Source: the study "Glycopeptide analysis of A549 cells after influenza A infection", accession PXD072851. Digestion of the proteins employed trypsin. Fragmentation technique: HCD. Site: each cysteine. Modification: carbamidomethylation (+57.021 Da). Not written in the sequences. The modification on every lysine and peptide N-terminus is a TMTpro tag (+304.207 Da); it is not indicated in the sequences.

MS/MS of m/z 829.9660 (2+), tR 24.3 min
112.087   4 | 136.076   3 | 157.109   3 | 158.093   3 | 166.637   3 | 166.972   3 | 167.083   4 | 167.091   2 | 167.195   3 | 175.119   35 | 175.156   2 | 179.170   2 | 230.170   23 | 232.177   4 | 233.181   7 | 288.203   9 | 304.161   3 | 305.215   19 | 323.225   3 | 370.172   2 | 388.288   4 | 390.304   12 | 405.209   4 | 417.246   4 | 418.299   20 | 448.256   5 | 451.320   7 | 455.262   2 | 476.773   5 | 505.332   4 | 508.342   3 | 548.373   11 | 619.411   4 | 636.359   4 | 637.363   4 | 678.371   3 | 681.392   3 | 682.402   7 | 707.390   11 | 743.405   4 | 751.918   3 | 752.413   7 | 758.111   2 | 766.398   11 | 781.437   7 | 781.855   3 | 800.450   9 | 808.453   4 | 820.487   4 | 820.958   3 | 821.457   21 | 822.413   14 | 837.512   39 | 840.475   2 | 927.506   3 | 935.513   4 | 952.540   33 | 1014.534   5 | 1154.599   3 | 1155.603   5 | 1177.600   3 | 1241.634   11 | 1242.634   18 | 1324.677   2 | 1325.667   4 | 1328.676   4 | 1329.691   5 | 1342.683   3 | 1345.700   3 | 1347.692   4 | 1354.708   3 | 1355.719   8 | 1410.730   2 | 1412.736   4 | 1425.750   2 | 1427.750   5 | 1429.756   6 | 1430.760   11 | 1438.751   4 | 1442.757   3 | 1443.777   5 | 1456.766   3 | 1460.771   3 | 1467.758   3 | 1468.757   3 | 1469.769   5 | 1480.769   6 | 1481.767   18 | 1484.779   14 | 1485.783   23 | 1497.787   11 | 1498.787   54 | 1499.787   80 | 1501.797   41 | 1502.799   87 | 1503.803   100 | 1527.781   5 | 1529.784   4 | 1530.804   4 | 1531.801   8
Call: LSSDDKTER [99%]
Mods: only the fixed ones; Elemental formula: C57[13C]14H121N15[15N]4O25; Monoisotopic mass: 1657.9132 Da; Share of listed intensity explained: 25%; Bonds covered: 7 of 8; Protein's organism: Homo sapiens
Explained peaks: 112.087: imm. R-NH3; 157.109: y1-H2O; 158.093: y1-NH3; 175.119: y1; 304.161: y2; 305.215: intact tag; 390.304: a1; 405.209: y3; 418.299: b1; 476.773: y5²⁺; 505.332: b2; 707.390: b4; 820.487: y4-NH3; 820.958: prec-H2O²⁺; 821.457: prec-NH3²⁺; 822.413: b5; 837.512: y4; 935.513: y5-NH3; 952.540: y5; 1154.599: y7; 1155.603: y7+i; 1241.634: y8